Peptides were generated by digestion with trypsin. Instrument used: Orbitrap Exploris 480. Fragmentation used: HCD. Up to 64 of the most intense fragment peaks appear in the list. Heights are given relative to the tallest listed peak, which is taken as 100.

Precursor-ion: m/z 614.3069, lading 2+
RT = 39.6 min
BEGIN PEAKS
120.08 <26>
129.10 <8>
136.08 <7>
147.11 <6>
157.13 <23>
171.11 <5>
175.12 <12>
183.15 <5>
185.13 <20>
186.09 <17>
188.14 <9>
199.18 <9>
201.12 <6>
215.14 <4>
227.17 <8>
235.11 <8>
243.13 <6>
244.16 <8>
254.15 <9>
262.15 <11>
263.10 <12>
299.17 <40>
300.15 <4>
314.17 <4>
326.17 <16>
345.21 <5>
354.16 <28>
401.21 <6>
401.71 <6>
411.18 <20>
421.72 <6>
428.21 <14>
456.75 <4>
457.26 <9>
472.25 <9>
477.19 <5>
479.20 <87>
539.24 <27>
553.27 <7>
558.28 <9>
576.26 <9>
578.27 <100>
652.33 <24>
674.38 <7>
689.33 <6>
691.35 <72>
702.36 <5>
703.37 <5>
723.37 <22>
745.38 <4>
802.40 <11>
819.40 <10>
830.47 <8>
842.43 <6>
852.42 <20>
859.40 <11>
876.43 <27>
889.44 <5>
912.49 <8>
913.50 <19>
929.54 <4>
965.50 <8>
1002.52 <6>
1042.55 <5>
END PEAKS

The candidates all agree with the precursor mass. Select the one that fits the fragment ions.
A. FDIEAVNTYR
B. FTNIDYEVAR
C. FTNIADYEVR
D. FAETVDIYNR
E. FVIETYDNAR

Answer: A (FDIEAVNTYR). Series b and y, matched ions: 7 for A, 1 for B, 1 for C, 1 for D and 1 for E.

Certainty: high, 99%
Interpreted peaks:
y1: 175.12
y4: 553.27
y6: 723.37
y7: 852.42
y8: 965.50
b2: 263.10
b5: 576.26
a2: 235.11
Imm-F: 120.08
Imm-Y: 136.08